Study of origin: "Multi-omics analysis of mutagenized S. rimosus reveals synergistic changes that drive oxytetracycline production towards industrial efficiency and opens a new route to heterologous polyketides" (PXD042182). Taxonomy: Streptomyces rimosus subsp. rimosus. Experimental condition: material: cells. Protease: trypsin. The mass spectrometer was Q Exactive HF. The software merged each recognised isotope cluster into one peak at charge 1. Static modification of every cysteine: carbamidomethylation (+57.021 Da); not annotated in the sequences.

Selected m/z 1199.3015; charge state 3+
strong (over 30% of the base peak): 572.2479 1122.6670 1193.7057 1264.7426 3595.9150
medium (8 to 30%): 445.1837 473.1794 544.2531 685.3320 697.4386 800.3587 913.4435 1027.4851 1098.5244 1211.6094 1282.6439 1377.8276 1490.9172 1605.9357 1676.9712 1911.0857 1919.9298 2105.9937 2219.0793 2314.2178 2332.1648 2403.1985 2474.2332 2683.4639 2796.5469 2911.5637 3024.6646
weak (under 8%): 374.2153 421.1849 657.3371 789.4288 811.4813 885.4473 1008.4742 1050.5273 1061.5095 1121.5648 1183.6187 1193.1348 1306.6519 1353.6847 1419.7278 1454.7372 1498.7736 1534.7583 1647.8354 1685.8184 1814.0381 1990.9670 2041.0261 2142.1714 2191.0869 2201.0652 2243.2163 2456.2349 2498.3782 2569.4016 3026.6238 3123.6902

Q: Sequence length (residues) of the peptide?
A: Residues: 36.

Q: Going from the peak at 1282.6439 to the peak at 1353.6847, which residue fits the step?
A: The distance between the peaks is 71.0408, which fits the residue mass of alanine (A), 71.0371.

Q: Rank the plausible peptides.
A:
- YGDHVLDLNALAATSGSPHADLLAAPTLNPLLAAGR | very strong

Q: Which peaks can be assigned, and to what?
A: y4 at 374.22; y7 at 697.44; y8 at 811.48; y11 at 1122.67; y12 at 1193.71; y13 at 1264.74; y14 at 1377.83; y15 at 1490.92; y16 at 1605.94; y17 at 1676.97; y18 at 1814.04; y19 at 1911.09; y22 at 2142.17; y23 at 2243.22; y26 at 2498.38; y27 at 2569.40; y28 at 2683.46; y29 at 2796.55; y30 at 2911.56; y31 at 3024.66; b4 at 473.18; b5 at 572.25; b6 at 685.33; b7 at 800.36; b8 at 913.44; b9 at 1027.49; b10 at 1098.52; b11 at 1211.61; b12 at 1282.64; b13 at 1353.68; b14 at 1454.74; b17 at 1685.82; b19 at 1919.93; b20 at 1990.97; b21 at 2105.99; b22 at 2219.08; b23 at 2332.16; b24 at 2403.20; b25 at 2474.23; b30^2 at 1498.77; b22-H2O at 2201.07; b25-H2O at 2456.23; a4 at 445.18; a5 at 544.25; a6 at 657.34; a8 at 885.45; a11 at 1183.62; a22 at 2191.09; p at 3595.92; PHAD internal at 421.18

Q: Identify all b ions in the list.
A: b4, b5, b6, b7, b8, b9, b10, b11, b12, b13, b14, b17, b19, b20, b21, b22, b23, b24, b25 and b30.

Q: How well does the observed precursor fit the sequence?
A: m/z calculated: 1199.3004. Resulting error: +0.9 ppm.